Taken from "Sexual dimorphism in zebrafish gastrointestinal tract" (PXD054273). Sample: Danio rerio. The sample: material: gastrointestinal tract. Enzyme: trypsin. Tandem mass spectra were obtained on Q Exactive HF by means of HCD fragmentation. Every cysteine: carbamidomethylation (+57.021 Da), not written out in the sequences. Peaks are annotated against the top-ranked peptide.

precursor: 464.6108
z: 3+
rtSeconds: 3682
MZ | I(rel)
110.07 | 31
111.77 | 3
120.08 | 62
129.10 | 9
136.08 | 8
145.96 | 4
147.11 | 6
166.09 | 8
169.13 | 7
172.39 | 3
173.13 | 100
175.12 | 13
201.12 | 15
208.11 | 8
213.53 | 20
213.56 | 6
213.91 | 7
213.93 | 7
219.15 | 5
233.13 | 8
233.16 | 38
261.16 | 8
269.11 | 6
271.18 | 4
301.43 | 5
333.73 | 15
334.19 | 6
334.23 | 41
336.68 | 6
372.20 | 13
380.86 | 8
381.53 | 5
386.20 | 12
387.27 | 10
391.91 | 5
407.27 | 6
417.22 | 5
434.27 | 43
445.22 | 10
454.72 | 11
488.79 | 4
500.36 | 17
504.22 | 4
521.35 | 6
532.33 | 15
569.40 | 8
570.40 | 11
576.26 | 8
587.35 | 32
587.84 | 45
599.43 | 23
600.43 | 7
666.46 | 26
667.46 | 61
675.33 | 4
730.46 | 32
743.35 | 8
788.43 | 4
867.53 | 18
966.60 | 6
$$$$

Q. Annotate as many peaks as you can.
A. y1 at 175.12 | y3 at 387.27 | y4 at 500.36 | y5 at 599.43 | y6 at 730.46 | y7 at 867.53 | y7 2+ at 434.27 | y8 at 966.60 | y9 2+ at 532.33 | b2 at 201.12 | y2-NH3 at 271.18 | y10-NH3 2+ at 587.84 | a2 at 173.13 | internal HM at 269.11 | internal PVH at 334.19 | Imm-H at 110.07

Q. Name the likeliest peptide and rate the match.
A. SLQPVHMVLVLR (99%)